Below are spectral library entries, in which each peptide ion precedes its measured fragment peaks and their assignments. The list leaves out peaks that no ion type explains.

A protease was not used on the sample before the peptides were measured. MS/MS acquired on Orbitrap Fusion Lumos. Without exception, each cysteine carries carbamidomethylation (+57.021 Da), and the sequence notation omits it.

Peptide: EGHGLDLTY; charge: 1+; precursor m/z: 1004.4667
(110.0710,439) = Imm-H
(136.0750,67) = Imm-Y
(143.1176,17) = int GL-CO
(167.0921,49) = int GH-CO
(171.1119,19) = int GL
(182.0808,24) = y1+
(187.1434,17) = int LT-CO
(195.0867,218) = int GH
(201.1222,34) = int LD-CO
(215.1382,35) = int LT
(229.1172,35) = int LD
(252.1079,64) = int GHG
(283.1269,47) = y2+
(286.1384,202) = int GLD
(296.1342,76) = a3+
(308.1702,101) = int HGL
(324.1288,639) = b3+
(353.1558,110) = a4+
(363.1395,473) = b4-H2O+
(365.1912,36) = int GHGL
(381.1499,745) = b4+
(399.2227,29) = int GLDL
(423.1971,454) = int HGLD
(466.2391,320) = a5+
(476.2227,182) = b5-H2O+
(494.2337,430) = b5+
(581.2645,51) = a6+
(591.2502,999) = b6-H2O+
(609.2604,980) = b6+
(694.3508,258) = a7+
(704.3358,218) = b7-H2O+
(722.3449,386) = b7+
(795.3959,69) = a8+
(800.3908,59) = y7-H2O+
(805.3782,199) = b8-H2O+
(818.4017,189) = y7+
(823.3938,122) = b8+
(875.4215,35) = y8+
(986.4567,116) = precursor-H2O+
Confidence: 0.99

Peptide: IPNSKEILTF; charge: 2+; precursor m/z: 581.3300
(120.0804,131) = Imm-F
(166.0858,222) = y1+
(183.1487,45) = a2+
(187.1432,29) = int LT-CO
(197.1276,17) = int LT-H2O
(211.1432,50) = b2+
(212.1024,40) = int PN
(215.1387,40) = int LT
(243.1327,24) = int EI
(249.1225,49) = y2-H2O+
(267.1328,415) = y2+
(299.1330,24) = int PNS
(335.1813,16) = b6++
(380.2154,19) = y3+
(391.7229,41) = b7++
(427.2275,38) = int PNSK
(448.2629,21) = b8++
(459.2182,18) = int NSKE
(489.7836,40) = b9-H2O++
(498.7889,19) = b9++
(540.3118,14) = b5+
(556.2695,45) = int PNSKE
(651.3443,30) = b6-H2O+
(669.3542,219) = b6+
(754.4417,202) = a7+
(764.4301,33) = b7-H2O+
(782.4382,482) = b7+
(837.4695,85) = y7+
(867.5273,132) = a8+
(895.5231,248) = b8+
(933.4990,30) = y8-H2O+
(951.5117,188) = y8+
(968.5728,125) = a9+
(978.5614,30) = b9-H2O+
(996.5698,53) = b9+
(1030.5574,285) = y9-H2O+
(1048.5649,999) = y9+
Confidence: 0.99

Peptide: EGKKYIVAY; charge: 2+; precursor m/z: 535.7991
(102.0548,19) = a1+
(136.0754,282) = Imm-Y
(169.0602,15) = b2-H2O+
(182.0806,999) = y1+
(235.1069,16) = y2-H2O+
(253.1174,843) = y2+
(297.1548,34) = b3-H2O+
(315.1654,16) = b3+
(352.1857,40) = y3+
(425.2494,115) = b4-H2O+
(443.2599,56) = b4+
(578.3287,17) = a5+
(588.3118,158) = b5-H2O+
(606.3231,103) = b5+
(691.4132,194) = a6+
(701.3962,388) = b6-H2O+
(719.4069,332) = b6+
(756.4256,75) = y6+
(790.4803,341) = a7+
(800.4645,809) = b7-H2O+
(818.4749,624) = b7+
(861.5193,357) = a8+
(871.5011,561) = b8-H2O+
(884.5233,25) = y7+
(889.5115,483) = b8+
(1070.5841,644) = precursor+
Confidence: 0.99